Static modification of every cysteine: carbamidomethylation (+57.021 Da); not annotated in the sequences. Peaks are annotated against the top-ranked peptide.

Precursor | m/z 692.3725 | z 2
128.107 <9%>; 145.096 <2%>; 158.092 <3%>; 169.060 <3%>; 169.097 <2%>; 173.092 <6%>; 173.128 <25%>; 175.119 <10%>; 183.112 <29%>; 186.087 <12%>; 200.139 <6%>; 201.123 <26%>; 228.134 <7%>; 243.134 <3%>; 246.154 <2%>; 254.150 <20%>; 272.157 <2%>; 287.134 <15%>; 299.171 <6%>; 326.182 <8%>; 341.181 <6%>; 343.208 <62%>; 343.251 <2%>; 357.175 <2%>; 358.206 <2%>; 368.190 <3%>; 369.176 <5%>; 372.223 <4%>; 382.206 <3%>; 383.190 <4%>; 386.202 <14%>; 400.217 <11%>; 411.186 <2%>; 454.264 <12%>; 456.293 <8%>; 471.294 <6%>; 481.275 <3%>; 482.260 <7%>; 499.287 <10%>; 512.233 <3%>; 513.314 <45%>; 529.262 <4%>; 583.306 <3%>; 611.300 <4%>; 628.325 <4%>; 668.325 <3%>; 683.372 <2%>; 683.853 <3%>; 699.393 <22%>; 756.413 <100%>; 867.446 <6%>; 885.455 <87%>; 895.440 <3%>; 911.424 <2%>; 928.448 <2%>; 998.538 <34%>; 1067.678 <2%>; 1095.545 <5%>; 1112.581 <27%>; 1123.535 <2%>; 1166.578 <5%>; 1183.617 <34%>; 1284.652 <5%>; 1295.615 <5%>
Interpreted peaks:
| m/z | ion |
|---|---|
| 756.41 | y7 |
| 885.46 | y8 |
| 343.21 | y3 |
| 513.31 | y5 |
| 1183.62 | y11 |
| 998.54 | y9 |
| 183.11 | b2-H2O |
| 1112.58 | y10 |
| 201.12 | b2 |
| 173.13 | a2 |
| 699.39 | y6 |
| 254.15 | b3-H2O |
| 287.13 | internal TAN |
| 386.20 | b4 |
| 186.09 | internal AN |
| 400.22 | internal TANL |
| 499.29 | b5 |
| 175.12 | y1 |
| 326.18 | y3-NH3 |
| 456.29 | y4 |
| 228.13 | internal NL |
| 482.26 | b5-NH3 |
| 867.45 | y8-H2O |
| 299.17 | internal ANL |
| 173.09 | internal TA |
| 471.29 | a5 |
| 200.14 | internal NL-CO |
| 369.18 | b4-NH3 |
| 1095.55 | y10-NH3 |
| 628.33 | b6 |
| 611.30 | b6-NH3 |
| 583.31 | y11-H2O^2+ |
| 243.13 | internal LE |
| 158.09 | y1-NH3 |
| 368.19 | b4-H2O |
| 683.85 | precursor-NH3^2+ |
| 481.28 | b5-H2O |
| 668.33 | b7-NH3 |
| 683.37 | precursor-H2O^2+ |
| 145.10 | internal TA-CO |
| 246.15 | y2 |
| 928.45 | b9 |
| 272.16 | b3 |
| 911.42 | b9-NH3 |
| 169.10 | internal PA |
| 357.18 | internal NLE |
| 358.21 | a4 |
Match: VTANLEGWGLPAR (confidence 99%)
Theoretical neutral mass: 1382.7306 Da; Precursor error: -0.1 ppm; Matched intensity: 91%

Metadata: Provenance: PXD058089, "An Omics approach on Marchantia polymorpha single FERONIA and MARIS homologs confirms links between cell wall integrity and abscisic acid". The sample material stems from Marchantia polymorpha. Sample conditions: run type: fraction series; material: thallus with rhizoids; pooled conditions: Tak-1, Tak-2, Mpfer-1, Mpmri-1; extract: strong cation exchange fractionation; fraction: SCX fraction 7. Digestion protease: trypsin. Acquisition: HCD on Q Exactive Plus.